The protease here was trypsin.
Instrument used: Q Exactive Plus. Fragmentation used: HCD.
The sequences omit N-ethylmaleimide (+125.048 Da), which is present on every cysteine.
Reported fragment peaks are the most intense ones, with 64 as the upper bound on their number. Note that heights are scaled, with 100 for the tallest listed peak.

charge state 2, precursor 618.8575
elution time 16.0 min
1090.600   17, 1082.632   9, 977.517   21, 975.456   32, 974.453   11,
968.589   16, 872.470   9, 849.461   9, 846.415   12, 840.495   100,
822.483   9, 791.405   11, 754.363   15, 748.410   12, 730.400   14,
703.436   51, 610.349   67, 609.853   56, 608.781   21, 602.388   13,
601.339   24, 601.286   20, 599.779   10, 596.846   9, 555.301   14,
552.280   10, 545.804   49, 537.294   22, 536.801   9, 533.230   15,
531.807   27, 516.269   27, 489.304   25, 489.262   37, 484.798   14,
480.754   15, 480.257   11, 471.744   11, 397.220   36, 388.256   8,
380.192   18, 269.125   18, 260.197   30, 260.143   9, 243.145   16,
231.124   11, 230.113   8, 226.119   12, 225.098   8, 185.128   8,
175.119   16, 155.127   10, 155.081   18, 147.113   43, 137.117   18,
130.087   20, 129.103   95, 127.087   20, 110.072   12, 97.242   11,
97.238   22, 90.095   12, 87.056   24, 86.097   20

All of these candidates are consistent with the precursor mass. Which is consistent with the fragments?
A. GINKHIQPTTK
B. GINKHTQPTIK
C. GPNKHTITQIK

Option C.

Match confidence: 99%
Peaks accounted for: 86.097 -> Imm-L/I, 87.056 -> Imm-N, 110.072 -> Imm-H, 127.087 -> a2, 129.103 -> y1-H2O, 130.087 -> y1-NH3, 147.113 -> y1, 155.081 -> b2, 230.113 -> internal TQ, 243.145 -> internal NK, 260.197 -> y2, 269.125 -> b3, 380.192 -> b4-NH3, 388.256 -> y3, 397.220 -> b4, 480.257 -> b9-H2O 2+, 480.754 -> b9-NH3 2+, 484.798 -> y8 2+, 489.262 -> b9 2+, 489.304 -> y4, 516.269 -> b5-H2O, 536.801 -> b10-H2O 2+, 537.294 -> b10-NH3 2+, 545.804 -> b10 2+, 602.388 -> y5, 609.853 -> precursor-H2O 2+, 610.349 -> precursor-NH3 2+, 703.436 -> y6, 730.400 -> b7-H2O, 748.410 -> b7, 822.483 -> y7-H2O, 840.495 -> y7, 849.461 -> b8, 968.589 -> y8, 977.517 -> b9, 1082.632 -> y9, 1090.600 -> b10